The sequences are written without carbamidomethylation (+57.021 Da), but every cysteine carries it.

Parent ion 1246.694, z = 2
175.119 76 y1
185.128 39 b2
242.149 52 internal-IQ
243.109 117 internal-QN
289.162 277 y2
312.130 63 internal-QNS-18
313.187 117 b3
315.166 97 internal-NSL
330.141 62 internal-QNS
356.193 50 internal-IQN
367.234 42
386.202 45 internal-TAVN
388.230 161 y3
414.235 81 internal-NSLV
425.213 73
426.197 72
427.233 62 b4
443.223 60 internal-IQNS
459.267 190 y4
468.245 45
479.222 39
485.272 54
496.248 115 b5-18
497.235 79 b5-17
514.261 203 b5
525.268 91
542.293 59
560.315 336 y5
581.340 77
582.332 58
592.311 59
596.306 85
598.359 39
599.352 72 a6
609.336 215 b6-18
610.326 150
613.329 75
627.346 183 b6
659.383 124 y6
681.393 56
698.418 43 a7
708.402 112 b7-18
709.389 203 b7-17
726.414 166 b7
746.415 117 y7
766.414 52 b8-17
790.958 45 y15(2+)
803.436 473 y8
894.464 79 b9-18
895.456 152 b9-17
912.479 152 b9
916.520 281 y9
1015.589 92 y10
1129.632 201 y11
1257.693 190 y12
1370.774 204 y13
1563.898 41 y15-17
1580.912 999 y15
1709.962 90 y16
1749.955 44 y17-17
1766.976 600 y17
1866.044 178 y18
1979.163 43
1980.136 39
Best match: AIQNSLVGEPILQNVLGSVTAVNR
ID confidence: 99%
PTMs: none
Formula: C108H186N32O35
Calculated monoisotopic mass: 2491.3758 Da
Explained intensity: 86%
Bonds covered: 21 of 23
Taxon: Homo sapiens
Precursor neutral mass: 2491.373 Da

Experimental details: Source species: Homo sapiens. Digestion protease: trypsin. Fragmentation technique: HCD.